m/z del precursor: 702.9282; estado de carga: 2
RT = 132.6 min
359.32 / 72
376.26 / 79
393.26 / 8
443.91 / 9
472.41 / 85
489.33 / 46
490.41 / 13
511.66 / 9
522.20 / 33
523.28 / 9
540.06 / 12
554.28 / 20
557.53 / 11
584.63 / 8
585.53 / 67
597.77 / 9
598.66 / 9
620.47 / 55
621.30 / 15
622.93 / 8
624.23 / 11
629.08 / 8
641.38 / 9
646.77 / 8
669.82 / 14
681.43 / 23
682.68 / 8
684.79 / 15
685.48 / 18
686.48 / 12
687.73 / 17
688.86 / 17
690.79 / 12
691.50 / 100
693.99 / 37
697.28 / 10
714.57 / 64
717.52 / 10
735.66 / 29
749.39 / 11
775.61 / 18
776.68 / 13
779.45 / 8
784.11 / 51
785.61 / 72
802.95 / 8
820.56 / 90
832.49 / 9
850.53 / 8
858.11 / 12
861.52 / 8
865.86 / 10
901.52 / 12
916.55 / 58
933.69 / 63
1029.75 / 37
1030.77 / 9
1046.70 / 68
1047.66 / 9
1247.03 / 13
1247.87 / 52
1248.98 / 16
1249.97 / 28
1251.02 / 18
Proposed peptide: [+229.1629]-ELIEAMLK[+229.1629]
Probability: 0.99
Mods: a TMT 6/10/11-plex tag on the N-terminus and a TMT 6/10/11-plex tag on K8
Chemical formula: C58[13C]8H115N11[15N]2O17S
Calculated monoisotopic mass: 1403.8464 Da
Cleavages seen: 7 of 7
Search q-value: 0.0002
Protein match: Lysosome membrane protein 2 (Scarb2, O35114)
Species: Mus musculus
Precursor neutral mass: 1403.842 Da
Stretches of unproven order: none
Fragment assignments: 376.26 [y1]; 489.33 [y2]; 620.47 [y3]; 691.50 [y4]; 820.56 [y5]; 933.69 [y6]; 1046.70 [y7]; 359.32 [b1]; 472.41 [b2]; 585.53 [b3]; 714.57 [b4]; 785.61 [b5]; 916.55 [b6]; 1029.75 [b7]; 557.53 [a3]; 693.99 [prec-H2O 2+]; 490.41 [y2 iso1]; 621.30 [y3 iso1]; 1030.77 [b7 iso1]; 1047.66 [y7 iso1]

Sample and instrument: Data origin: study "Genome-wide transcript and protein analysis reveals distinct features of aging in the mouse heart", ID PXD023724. The sample was sourced from Mus musculus. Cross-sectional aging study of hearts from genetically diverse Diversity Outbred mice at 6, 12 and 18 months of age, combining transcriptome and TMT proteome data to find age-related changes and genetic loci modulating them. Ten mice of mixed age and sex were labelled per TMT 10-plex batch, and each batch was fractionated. The sample: strain: Diversity Outbred; material: heart; mixed in run: 10 mice of ages 6, 12 and 18 months, both sexes. Proteolysis was carried out with trypsin. Instrument: Orbitrap Fusion, CID. The fragment scans are low resolution (about ±0.5 m/z).